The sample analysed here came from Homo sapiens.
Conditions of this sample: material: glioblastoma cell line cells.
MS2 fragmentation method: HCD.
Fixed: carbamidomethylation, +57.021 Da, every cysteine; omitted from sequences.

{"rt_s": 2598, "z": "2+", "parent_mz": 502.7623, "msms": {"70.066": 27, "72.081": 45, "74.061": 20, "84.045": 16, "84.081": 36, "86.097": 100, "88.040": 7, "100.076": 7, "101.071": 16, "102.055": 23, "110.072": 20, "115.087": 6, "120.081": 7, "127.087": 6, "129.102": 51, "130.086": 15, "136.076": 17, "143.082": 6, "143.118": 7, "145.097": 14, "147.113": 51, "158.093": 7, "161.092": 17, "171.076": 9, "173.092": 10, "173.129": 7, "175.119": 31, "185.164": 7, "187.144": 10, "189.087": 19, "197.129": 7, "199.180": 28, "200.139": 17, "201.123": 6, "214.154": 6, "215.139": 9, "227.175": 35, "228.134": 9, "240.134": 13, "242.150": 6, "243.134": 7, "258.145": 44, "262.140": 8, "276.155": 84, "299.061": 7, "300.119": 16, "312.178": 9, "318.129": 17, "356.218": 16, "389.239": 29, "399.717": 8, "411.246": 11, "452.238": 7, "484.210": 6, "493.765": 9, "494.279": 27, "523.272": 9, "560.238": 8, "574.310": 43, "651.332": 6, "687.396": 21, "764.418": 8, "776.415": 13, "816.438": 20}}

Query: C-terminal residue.
Arginine, i.e. R.

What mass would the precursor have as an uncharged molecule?
1003.510 Da, obtained as 2 × (m/z − 1.00728).

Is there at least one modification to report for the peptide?
No, none to report.

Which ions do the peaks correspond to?
y1 +R: 175.119
y2 +H: 312.178
y3 +V: 411.246
y4 +Y: 574.310
y5 +I: 687.396
y6 +E: 816.438
y7++ +S: 452.238
b2 +TS: 189.087
b3 +E: 318.129
y1-NH3: 158.093
y6-H2O++: 399.717
b2-H2O: 171.076
b3-H2O: 300.119
a1: 74.061
a2: 161.092
imm. V: 72.081
imm. E-H2O: 84.045
imm. L/I: 86.097
imm. E: 102.055
imm. H: 110.072
imm. Y: 136.076

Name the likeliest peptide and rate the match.
TSEIYVHR (prob. 90%)

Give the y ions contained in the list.
y1, y2, y3, y4, y5, y6 and y7.

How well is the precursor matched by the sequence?
Taking 502.7616 as the calculated m/z, the error equals +1.3 ppm.

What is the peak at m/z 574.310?
The signal at m/z 574.310 is annotated y4: the last 4 residues (YVHR), charge 1+.